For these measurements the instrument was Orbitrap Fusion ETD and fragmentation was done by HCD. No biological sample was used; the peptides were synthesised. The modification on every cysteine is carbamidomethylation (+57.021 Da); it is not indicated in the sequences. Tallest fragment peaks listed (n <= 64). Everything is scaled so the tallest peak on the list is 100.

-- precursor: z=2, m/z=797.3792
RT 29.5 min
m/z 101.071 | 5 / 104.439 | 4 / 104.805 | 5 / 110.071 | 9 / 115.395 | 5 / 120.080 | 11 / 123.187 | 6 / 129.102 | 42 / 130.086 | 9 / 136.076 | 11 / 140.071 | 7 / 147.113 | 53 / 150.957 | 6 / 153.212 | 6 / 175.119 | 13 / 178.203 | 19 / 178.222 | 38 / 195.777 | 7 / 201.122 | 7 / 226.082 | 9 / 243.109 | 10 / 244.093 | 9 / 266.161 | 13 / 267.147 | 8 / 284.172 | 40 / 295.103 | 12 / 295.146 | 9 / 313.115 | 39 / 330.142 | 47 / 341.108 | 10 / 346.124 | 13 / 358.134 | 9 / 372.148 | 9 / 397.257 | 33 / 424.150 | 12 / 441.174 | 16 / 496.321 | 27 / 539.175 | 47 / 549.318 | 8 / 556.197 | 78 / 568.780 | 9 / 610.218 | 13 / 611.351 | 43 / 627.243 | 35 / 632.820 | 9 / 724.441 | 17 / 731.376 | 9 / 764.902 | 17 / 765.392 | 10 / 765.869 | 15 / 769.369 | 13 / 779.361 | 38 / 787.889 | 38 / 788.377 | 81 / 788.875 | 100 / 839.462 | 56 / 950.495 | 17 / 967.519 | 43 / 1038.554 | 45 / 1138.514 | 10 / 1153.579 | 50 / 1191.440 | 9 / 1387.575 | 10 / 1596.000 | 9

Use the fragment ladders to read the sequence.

For precursor m/z 797.3792 and charge 2+: neutral mass 1592.744 Da.

y ions: C-terminus first, starting mass water plus a proton (19.018):
y1 147.113: +128.095 = K
y2 284.172: +137.059 = H
y3 397.257: +113.085 = L/I
y4 496.321: +99.064 = V
y5 611.351: +115.030 = D
y6 724.441: +113.090 = L/I
y7 839.462: +115.021 = D
y8 967.519: +128.057 = Q
y9 1038.554: +71.035 = A
y10 1153.579: +115.025 = D
Remaining mass between the last y ion and MH+: 440.17 = an open gap

b ions in order from the N-terminus, measured from a proton (1.007):
b(n) 313.115: +312.108 = an open gap
b(n) 441.174: +128.059 = Q
b(n) 556.197: +115.023 = D
b(n) 627.243: +71.046 = A

From these steps alone: [312.108]QDAQDLDVLHK. L is written for L/I.

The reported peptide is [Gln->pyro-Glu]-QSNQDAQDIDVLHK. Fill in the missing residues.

[Gln->pyro-Glu]-QSN accounts for the 312.108 gap (calc. 312.107).
The peptide's calculated mass is 1592.743 Da.

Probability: 99%
What each peak is:
| m/z | ion |
|---|---|
| 147.113 | y(1) |
| 284.172 | y(2) |
| 397.257 | y(3) |
| 496.321 | y(4) |
| 611.351 | y(5) |
| 724.441 | y(6) |
| 839.462 | y(7) |
| 967.519 | y(8) |
| 1038.554 | y(9) |
| 1153.579 | y(10) |
| 313.115 | b(3) |
| 441.174 | b(4) |
| 556.197 | b(5) |
| 627.243 | b(6) |
| 129.102 | y(1)-H2O |
| 130.086 | y(1)-NH3 |
| 266.161 | y(2)-H2O |
| 267.147 | y(2)-NH3 |
| 950.495 | y(8)-NH3 |
| 568.780 | y(10)-NH3++ |
| 632.820 | y(11)-NH3++ |
| 295.103 | b(3)-H2O |
| 424.150 | b(4)-NH3 |
| 539.175 | b(5)-NH3 |
| 610.218 | b(6)-NH3 |
| 788.377 | precursor-H2O++ |
| 788.875 | precursor-NH3++ |
| 243.109 | internal NQ |
| 244.093 | internal QD |
| 330.142 | internal SNQ |
| 358.134 | internal NQD |
| 101.071 | imm. Q |
| 110.071 | imm. H |